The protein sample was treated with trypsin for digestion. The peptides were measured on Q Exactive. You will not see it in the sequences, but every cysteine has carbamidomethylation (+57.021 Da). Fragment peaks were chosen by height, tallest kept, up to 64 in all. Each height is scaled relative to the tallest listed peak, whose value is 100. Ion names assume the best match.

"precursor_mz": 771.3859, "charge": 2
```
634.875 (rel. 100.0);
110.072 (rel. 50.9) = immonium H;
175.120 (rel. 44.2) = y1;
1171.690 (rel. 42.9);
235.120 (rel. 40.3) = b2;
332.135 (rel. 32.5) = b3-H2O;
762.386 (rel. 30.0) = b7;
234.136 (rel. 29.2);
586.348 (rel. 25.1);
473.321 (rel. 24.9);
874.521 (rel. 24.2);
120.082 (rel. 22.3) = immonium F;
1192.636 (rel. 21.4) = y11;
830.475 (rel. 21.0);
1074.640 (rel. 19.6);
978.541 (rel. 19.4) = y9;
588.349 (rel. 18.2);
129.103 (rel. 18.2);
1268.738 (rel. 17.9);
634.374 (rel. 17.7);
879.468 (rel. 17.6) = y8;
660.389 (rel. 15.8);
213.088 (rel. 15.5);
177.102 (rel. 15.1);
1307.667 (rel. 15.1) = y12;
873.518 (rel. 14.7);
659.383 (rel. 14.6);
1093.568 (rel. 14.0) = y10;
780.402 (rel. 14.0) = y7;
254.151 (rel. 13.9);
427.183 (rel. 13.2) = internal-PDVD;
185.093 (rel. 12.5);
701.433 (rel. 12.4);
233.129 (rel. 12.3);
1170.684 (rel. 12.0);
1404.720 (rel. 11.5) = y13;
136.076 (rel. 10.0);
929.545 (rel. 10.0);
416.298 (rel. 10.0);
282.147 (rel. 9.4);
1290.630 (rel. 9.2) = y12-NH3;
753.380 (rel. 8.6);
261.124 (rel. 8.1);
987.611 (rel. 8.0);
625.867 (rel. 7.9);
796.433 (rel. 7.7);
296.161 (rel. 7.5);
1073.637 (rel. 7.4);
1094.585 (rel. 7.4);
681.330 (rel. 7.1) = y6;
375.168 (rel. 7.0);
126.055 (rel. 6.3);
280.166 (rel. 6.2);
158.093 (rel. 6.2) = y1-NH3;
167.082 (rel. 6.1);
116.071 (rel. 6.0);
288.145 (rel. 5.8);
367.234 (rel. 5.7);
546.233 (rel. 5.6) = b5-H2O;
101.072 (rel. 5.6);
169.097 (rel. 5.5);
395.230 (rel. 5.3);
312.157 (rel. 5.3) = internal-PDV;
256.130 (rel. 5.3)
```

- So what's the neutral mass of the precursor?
  It is 1540.757 Da, since (m/z − 1.00728) × 2 gives that value.

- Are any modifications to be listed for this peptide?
  No reportable modification.

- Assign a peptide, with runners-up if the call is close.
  {"HPDVDVVVNFASSR": "99%"}